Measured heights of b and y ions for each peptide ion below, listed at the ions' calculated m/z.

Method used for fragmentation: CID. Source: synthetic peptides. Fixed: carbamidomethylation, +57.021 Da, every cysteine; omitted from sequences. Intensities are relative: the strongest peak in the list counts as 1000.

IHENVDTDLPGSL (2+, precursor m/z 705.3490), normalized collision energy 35
219.134 | 10 [y2];
373.208 | 510 [y4];
486.292 | 70 [y5];
567.775 | 30 [b10^2+];
593.304 | 60 [b5];
639.802 | 210 [b12^2+];
648.807 | 20 [y12^2+];
809.379 | 30 [b7];
817.394 | 30 [y8];
924.406 | 80 [b8];
1037.490 | 1000 [b9];
1191.564 | 20 [b11]

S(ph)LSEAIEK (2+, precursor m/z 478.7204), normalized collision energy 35
147.113 | 110 [y1];
230.642 | 20 [y4^2+];
276.155 | 290 [y2];
281.090 | 370 [b2];
295.163 | 60 [y5^2+];
338.679 | 30 [y6^2+];
368.122 | 200 [b3];
389.239 | 150 [y3];
395.221 | 30 [y7^2+];
460.277 | 640 [y4];
497.164 | 60 [b4];
568.201 | 90 [b5];
589.319 | 310 [y5];
676.351 | 1000 [y6];
681.286 | 150 [b6];
810.328 | 150 [b7]

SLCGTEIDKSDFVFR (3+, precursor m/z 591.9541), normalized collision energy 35
201.123 | 70 [b2];
322.187 | 20 [y2];
361.154 | 40 [b3];
421.256 | 20 [y3];
449.743 | 20 [y7^2+];
502.740 | 20 [b9^2+];
507.256 | 10 [y8^2+];
519.223 | 30 [b5];
546.255 | 10 [b10^2+];
563.798 | 30 [y9^2+];
568.324 | 30 [y4];
603.769 | 10 [b11^2+];
628.320 | 20 [y10^2+];
677.303 | 10 [b12^2+];
678.843 | 40 [y11^2+];
683.351 | 20 [y5];
707.354 | 300 [y12^2+];
770.383 | 20 [y6];
787.369 | 1000 [y13^2+]